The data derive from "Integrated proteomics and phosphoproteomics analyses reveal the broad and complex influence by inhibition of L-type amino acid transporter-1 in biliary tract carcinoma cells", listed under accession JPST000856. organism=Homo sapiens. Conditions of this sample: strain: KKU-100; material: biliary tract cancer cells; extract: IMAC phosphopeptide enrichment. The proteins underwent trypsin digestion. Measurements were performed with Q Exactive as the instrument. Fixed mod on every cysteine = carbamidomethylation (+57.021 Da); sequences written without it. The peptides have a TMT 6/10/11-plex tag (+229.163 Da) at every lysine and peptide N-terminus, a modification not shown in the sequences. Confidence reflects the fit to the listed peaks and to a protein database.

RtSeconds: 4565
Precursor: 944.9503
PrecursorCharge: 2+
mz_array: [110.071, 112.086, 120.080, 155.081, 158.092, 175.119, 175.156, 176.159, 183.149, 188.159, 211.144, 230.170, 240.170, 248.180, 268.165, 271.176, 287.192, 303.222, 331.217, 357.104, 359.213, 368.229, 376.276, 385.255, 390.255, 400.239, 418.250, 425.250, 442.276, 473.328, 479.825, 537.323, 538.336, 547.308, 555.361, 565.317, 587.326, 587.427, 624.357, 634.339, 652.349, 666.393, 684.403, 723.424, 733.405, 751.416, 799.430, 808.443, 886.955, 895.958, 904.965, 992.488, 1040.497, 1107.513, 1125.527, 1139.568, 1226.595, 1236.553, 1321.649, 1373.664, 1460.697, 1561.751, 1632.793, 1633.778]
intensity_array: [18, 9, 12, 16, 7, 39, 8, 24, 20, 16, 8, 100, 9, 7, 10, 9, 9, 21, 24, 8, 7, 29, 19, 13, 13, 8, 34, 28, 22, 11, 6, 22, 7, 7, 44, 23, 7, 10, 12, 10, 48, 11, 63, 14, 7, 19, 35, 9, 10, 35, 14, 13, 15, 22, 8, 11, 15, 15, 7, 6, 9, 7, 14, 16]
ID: TSFSVGS(+79.97)DDELGPIR
Est. probability: 99%
PTMs: phosphorylation on S7 | Formula: C75[13C]4H127N19[15N]O31P | Calculated mass: 1887.8818 Da | Precursor error: +2.2 ppm | Intensity explained: 79% | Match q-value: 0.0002
Fragment annotation:
- y1 +R, 175.119
- y3 +PI, 385.255
- y4 +G, 442.276
- y5 +L, 555.361
- y6 +E, 684.403
- y7 +D, 799.430
- b1 +T, 331.217
- b2 +S, 418.250
- b3 +F, 565.317
- b4 +S, 652.349
- b5 +V, 751.416
- b6 +G, 808.443
- y1-NH3, 158.092
- y2-NH3, 271.176
- y3-NH3, 368.229
- y4-NH3, 425.250
- y5-NH3, 538.336
- y6-H2O, 666.393
- y10-H3PO4, 1040.497
- y11-H3PO4, 1139.568
- y12-H3PO4, 1226.595
- y13-H3PO4, 1373.664
- y14-H3PO4, 1460.697
- b2-H2O, 400.239
- b3-H2O, 547.308
- b4-H2O, 634.339
- b5-H2O, 733.405
- b8-H3PO4, 992.488
- b9-H3PO4, 1107.513
- b10-H3PO4, 1236.553
- a1, 303.222
- a2, 390.255
- a3, 537.323
- a4, 624.357
- a5, 723.424
- precursor-H3PO4 2+, 895.958
- int(GP), 155.081
- int(PI-CO), 183.149
- int(PI), 211.144
- int(LGP), 268.165
- immonium R-NH3, 112.086
- immonium F, 120.080
- intact tag, 230.170